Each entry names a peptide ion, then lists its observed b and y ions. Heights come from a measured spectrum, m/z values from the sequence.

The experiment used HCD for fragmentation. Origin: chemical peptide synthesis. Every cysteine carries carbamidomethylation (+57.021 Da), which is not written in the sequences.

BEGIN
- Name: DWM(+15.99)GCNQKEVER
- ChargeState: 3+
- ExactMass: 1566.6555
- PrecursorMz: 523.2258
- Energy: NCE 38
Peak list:
175.12,539 <y1>
302.11,290 <b2>
304.16,270 <y2>
330.69,50 <y5++>
394.72,20 <y6++>
403.23,569 <y3>
449.15,70 <b3>
451.74,130 <y7++>
531.75,270 <y8++>
532.27,999 <y4>
560.26,839 <y9++>
633.78,380 <y10++>
660.37,549 <y5>
788.43,200 <y6>
902.47,310 <y7>
1062.50,60 <y8>
1119.52,80 <y9>
END

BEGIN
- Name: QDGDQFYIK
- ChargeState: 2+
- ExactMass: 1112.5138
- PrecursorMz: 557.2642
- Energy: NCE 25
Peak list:
147.11,999 <y1>
244.09,230 <b2>
260.20,589 <y2>
301.11,50 <b3>
349.70,30 <y5++>
407.21,30 <y6++>
416.14,180 <b4>
423.26,490 <y3>
435.72,60 <y7++>
493.23,20 <y8++>
544.20,10 <b5>
570.33,480 <y4>
691.27,10 <b6>
698.39,250 <y5>
813.41,60 <y6>
854.33,20 <b7>
870.44,340 <y7>
967.42,20 <b8>
985.46,150 <y8>
END

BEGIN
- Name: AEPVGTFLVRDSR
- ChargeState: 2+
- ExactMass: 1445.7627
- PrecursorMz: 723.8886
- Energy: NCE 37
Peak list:
175.12,120 <y1>
201.09,100 <b2>
262.15,999 <y2>
298.14,50 <b3>
377.18,40 <y3>
446.75,10 <y7++>
525.79,20 <y9++>
623.85,450 <y11++>
632.35,10 <y5>
688.37,20 <y12++>
745.43,10 <y6>
892.50,10 <y7>
993.55,20 <y8>
1050.57,50 <y9>
1070.60,10 <b10>
1149.64,10 <y10>
1185.63,240 <b11>
1246.69,30 <y11>
END

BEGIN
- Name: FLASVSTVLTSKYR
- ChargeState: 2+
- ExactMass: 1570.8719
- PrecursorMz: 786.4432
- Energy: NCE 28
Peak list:
175.12,50 <y1>
261.16,490 <b2>
332.20,230 <b3>
338.18,60 <y2>
419.23,140 <b4>
466.28,40 <y3>
484.28,10 <y8++>
518.30,60 <b5>
527.80,80 <y9++>
553.31,140 <y4>
577.33,80 <y10++>
605.33,20 <b6>
620.85,250 <y11++>
654.36,240 <y5>
656.37,529 <y12++>
712.91,130 <y13++>
767.44,420 <y6>
866.51,250 <y7>
967.56,290 <y8>
1054.59,999 <y9>
1153.66,260 <y10>
1240.69,310 <y11>
1311.73,360 <y12>
END